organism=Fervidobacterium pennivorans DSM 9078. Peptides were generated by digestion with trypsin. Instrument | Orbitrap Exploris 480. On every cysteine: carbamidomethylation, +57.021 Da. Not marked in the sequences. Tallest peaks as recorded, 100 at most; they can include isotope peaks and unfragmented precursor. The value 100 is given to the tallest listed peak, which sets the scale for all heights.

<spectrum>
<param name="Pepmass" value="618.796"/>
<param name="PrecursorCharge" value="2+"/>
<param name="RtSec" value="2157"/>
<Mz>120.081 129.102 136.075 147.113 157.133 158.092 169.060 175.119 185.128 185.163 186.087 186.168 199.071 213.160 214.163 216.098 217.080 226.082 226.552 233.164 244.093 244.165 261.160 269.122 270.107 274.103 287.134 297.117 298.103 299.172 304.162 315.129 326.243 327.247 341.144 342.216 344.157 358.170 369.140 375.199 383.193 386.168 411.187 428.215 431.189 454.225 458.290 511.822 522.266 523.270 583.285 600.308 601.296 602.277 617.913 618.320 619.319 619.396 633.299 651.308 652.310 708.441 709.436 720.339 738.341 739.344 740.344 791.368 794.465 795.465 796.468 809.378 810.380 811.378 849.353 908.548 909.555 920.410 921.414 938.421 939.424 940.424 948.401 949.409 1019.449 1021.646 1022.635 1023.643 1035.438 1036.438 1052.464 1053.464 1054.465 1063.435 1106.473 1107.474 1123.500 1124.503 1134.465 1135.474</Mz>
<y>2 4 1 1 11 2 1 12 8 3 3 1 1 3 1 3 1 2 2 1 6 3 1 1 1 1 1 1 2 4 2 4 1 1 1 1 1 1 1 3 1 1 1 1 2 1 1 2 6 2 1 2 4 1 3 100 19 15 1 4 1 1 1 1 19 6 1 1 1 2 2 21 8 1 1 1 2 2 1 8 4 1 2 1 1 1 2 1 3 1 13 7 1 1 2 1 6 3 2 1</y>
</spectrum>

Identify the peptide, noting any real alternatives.
LANEASEFAER
Match probability: 0.99

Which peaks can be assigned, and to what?
y1 175.12; y2 304.16; y3 375.20; y4 522.27; y5 651.31; y6 738.34; y7 809.38; y8 938.42; y9 1052.46; y10 1123.50; b2 185.13; b3 299.17; b4 428.22; y1-NH3 158.09; y2-NH3 287.13; y3-NH3 358.17; y5-H2O 633.30; y7-H2O 791.37; y8-H2O 920.41; y9-NH3 1035.44; y10-NH3 1106.47; b4-NH3 411.19; a2 157.13; int. AN 186.09; int. SE-H2O 199.07; int. NE-CO 216.10; int. SE 217.08; int. NE-H2O 226.08; int. NE 244.09; int. ANE-H2O 297.12; int. ANE 315.13; int. ANEA 386.17; immonium F 120.08; y4 13C 523.27; y5 13C 652.31; y6 13C 739.34; y6 13C2 740.34; y7 13C 810.38; y7 13C2 811.38; y8-H2O 13C 921.41; y8 13C 939.42; y8 13C2 940.42; y9-NH3 13C 1036.44; y9 13C 1053.46; y9 13C2 1054.47; y10-NH3 13C 1107.47; y10 13C 1124.50

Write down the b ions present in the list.
b2, b3 and b4.

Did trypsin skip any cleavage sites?
No missed sites.